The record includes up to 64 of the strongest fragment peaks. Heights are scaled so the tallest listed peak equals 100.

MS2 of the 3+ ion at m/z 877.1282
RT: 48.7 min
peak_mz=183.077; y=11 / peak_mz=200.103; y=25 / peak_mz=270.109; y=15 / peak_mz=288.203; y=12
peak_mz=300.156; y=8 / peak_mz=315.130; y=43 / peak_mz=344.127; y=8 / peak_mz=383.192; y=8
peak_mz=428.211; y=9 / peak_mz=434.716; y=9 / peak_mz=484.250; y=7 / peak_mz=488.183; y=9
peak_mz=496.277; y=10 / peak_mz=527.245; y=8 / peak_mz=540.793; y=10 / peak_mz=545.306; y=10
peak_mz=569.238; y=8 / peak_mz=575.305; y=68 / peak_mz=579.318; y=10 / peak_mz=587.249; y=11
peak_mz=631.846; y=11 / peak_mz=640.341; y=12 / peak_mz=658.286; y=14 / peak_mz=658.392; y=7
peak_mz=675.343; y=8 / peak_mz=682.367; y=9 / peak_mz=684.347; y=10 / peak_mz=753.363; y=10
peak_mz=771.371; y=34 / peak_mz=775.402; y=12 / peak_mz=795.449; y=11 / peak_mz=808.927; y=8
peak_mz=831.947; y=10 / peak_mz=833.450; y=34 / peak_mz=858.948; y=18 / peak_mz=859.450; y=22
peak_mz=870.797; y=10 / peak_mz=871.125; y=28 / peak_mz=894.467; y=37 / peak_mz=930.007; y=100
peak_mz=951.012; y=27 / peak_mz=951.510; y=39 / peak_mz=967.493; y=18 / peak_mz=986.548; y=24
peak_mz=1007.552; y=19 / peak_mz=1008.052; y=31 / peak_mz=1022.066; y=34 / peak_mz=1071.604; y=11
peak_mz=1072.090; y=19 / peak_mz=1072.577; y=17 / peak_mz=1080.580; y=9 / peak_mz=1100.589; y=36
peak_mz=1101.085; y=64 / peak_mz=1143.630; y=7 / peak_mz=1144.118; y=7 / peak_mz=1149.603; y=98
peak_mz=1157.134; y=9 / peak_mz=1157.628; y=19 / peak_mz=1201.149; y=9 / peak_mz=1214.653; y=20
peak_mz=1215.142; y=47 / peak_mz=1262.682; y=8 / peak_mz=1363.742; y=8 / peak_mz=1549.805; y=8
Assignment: MPDGSVALPVLGETLPEQHLQELR (0.98)
Chemical formula: C115H189N31O37S; Precursor mass error: +1.8 ppm; Share of listed intensity explained: 53%; Bonds covered: 16 of 23; Precursor neutral mass: 2628.363 Da; Order not shown by the fragments: G4-S5, P9-V10, G12-E13, P16-Q18, Q21-E22, L23-R24
Fragment ions:
internal PDG	270.109
y2	288.203
internal LGE	300.156
b3	344.127
b5	488.183
internal PVLGE	496.277
internal PDGSVA	527.245
y4	545.306
b6-H2O	569.238
y9^2	575.305
b6	587.249
y10^2	631.846
b7	658.286
y5	658.392
y11^2	682.367
b8-H2O	753.363
b8	771.371
y13^2	775.402
y6	795.449
y14^2	831.947
y23^3	833.450
precursor-H2O^3	871.125
y16^2	930.007
b10	967.493
y17^2	986.548
y18^2	1022.066
y19^2	1071.604
b11	1080.580
y21^2	1143.630
y9	1149.603
y22^2	1201.149
y10	1262.682
y11	1363.742
y13	1549.805

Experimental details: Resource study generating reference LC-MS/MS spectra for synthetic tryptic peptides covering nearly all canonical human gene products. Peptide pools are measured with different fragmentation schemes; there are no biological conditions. The sample: run type: standard. For these spectra the fragmentation method was HCD. These are synthetic peptides, not a digest.